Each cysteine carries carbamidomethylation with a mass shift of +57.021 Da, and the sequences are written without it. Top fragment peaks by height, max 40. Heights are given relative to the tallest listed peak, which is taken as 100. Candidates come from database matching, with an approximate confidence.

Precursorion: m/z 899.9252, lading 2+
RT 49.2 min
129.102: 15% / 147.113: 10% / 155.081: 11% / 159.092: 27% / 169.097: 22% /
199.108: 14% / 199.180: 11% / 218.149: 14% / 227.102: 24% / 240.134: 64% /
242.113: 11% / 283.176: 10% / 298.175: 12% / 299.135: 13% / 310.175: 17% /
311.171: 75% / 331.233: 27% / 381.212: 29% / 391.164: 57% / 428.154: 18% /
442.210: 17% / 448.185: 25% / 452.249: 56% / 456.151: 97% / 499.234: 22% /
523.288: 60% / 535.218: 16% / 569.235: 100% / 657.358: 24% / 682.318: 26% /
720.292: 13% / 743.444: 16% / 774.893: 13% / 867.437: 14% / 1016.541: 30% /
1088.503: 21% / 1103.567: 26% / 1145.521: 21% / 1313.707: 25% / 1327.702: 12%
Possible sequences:
  [Acetyl]-AVPAAAMGPSALGQSGPGSM 0.99
Mods: acetylation on the N-terminus
Share of listed intensity explained: 46%
Bonds covered: 10 of 19
Species: Homo sapiens
Ions assigned:
y4: 391.164
y5: 448.185
y6: 535.218
y8: 720.292
y12: 1088.503
y13: 1145.521
b3: 310.175
b4: 381.212
b5: 452.249
b6: 523.288
int(PAA): 240.134
int(GPS): 242.113
int(SGPG): 299.135
int(PAAA): 311.171
int(PAAAM): 442.210
int(PAAAMG): 499.234

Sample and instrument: The sample under study is from Homo sapiens. Precursor fragmentation: HCD.